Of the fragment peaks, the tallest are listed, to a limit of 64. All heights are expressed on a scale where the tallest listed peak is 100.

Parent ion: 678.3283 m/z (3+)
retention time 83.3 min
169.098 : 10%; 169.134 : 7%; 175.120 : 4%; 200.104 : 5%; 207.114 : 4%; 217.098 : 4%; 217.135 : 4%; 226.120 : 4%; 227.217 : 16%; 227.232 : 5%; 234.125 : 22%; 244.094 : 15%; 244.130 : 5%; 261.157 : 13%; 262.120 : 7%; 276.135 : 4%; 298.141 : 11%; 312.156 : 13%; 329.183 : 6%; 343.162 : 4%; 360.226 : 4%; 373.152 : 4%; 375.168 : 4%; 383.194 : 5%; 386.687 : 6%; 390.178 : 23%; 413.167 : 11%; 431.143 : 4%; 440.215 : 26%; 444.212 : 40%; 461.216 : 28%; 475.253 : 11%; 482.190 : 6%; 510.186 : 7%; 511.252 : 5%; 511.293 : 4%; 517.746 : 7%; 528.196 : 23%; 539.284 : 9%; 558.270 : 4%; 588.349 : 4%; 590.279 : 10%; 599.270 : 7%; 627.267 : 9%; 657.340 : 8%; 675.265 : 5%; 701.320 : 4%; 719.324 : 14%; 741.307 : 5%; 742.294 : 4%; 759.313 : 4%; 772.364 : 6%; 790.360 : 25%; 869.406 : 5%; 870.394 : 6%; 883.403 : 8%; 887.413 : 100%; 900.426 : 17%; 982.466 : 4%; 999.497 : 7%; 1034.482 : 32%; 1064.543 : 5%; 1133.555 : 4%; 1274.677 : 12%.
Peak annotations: 887.413 y8+, 444.212 y8++, 1034.482 y9+, 461.216 b4+, 440.215 PVDQ internal, 790.360 y7+, 528.196 PAEDD internal, 390.178 b3+, 234.125 a2+, 900.426 b8+, 244.094 DQ internal, 719.324 y6+, 261.157 y2+, 312.156 PVD internal, 413.167 PAED internal, 298.141 PAE internal, 475.253 y4+, 169.098 AP internal, 590.279 y5+, 539.284 PVDQV internal, 627.267 PAEDDV internal, 883.403 b8-NH3+, 657.340 b6+, 999.497 b9+, 262.120 b2+, 517.746 y9++, 772.364 b7+, 870.394 y8-NH3+, 869.406 y8-H2O+, 383.194 APVD internal, 244.130 y2-NH3+, 200.104 QA internal, 1133.555 y10+, 343.162 VDQ internal, 558.270 b5+, 360.226 y3+, 373.152 b3-NH3+, 276.135 FQ internal, 431.143 AEDD internal, 982.466 b9-NH3+, 701.320 y6-H2O+
Candidate: NFQAPVDQVFPAEDDVNK
Match probability: 0.99
Chemical formula: C90H133N23O31; Calculated monoisotopic mass: 2031.9538 Da; Share of listed intensity explained: 81%; Cleavages seen: 15 of 17; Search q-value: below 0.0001; Neutral mass: 2031.963 Da; Order not shown by the fragments: N1-F2, N17-K18

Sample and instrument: The biological source of the sample is Danio rerio. Cleaved with trypsin. Which fragmentation method? HCD.